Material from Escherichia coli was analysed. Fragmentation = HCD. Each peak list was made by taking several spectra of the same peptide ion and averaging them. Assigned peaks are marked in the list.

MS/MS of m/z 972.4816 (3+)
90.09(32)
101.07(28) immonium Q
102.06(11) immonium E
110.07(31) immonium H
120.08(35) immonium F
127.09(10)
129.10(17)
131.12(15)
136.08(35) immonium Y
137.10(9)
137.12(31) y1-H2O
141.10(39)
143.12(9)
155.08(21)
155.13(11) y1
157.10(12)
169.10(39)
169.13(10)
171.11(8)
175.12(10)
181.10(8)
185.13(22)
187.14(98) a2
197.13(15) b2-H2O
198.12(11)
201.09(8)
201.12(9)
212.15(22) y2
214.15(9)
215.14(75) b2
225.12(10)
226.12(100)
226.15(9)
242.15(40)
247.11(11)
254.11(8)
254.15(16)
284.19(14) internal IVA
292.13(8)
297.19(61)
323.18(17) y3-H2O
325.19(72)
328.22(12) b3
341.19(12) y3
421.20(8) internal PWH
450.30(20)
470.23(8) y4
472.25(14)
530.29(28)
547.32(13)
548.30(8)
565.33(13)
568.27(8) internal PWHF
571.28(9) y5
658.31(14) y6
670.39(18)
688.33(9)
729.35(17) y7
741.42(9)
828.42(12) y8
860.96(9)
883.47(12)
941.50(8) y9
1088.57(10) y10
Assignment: TLLQYSPSSTNSQPWHFIVASTEEGK(+8.01), probability 90%
Modified residues: a heavy SILAC label on K26
Chemical formula: C124[13C]6H195N31[15N]2O43
Matched intensity: 41%
Backbone bonds with an ion: 12 of 25
Protein: Oxygen-insensitive NAD(P)H nitroreductase (nfsB, P38489)
Protein positions: 32-57
Order not fixed by the main ion series: T1-L2, Q4-H16